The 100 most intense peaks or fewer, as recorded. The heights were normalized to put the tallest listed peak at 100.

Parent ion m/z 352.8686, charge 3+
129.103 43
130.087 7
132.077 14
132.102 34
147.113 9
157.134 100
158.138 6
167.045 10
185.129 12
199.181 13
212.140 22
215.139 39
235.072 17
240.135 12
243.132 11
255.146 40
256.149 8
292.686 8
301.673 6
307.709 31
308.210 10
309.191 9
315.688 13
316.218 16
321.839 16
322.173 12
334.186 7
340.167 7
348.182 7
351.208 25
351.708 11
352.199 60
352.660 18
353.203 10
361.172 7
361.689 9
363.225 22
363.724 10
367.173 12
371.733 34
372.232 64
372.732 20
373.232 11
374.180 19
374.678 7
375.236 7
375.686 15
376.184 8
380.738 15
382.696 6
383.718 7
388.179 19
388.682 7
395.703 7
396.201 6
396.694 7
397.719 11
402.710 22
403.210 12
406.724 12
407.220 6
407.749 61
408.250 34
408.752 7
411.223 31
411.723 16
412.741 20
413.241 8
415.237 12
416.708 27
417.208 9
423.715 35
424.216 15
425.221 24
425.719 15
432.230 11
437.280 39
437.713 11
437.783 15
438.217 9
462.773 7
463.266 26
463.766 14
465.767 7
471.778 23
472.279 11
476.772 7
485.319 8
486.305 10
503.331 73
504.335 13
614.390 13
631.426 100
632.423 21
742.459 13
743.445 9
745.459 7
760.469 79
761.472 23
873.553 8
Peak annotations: 132.102 -> y1, 307.709 -> y5^2, 372.232 -> y6^2, 407.749 -> y7^2, 471.778 -> y8^2, 363.225 -> y6-H2O^2, 462.773 -> y8-H2O^2, 463.266 -> y8-NH3^2, 308.210 -> y5^2 isotope, 363.724 -> y6-H2O^2 isotope, 372.732 -> y6^2 isotope, 373.232 -> y6^2 2nd isotope, 408.250 -> y7^2 isotope, 408.752 -> y7^2 2nd isotope, 463.766 -> y8-NH3^2 isotope, 472.279 -> y8^2 isotope
Leading candidate: NQAERRAVL
Probability: 99%
Competing matches: -
Modified residues: none | Elemental formula: C43H77N17O14 | Calculated monoisotopic mass: 1055.5836 Da | Explained intensity: 20% | Cleavages seen: 5 of 8 | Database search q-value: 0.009 | Source protein: Hypoxia up-regulated protein 1 (HYOU1, Q9Y4L1) | Position in protein: 181-189 | Organism: Homo sapiens | Residues whose order the peaks leave open: R5-V8

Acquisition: Biological source: Homo sapiens. Sample conditions: clinical group: acute myeloid leukemia; extract: HLA-bound peptides (immunoprecipitation). Was there a digestion step? No, the peptides were measured without protease treatment. The technique used to fragment the peptides was HCD.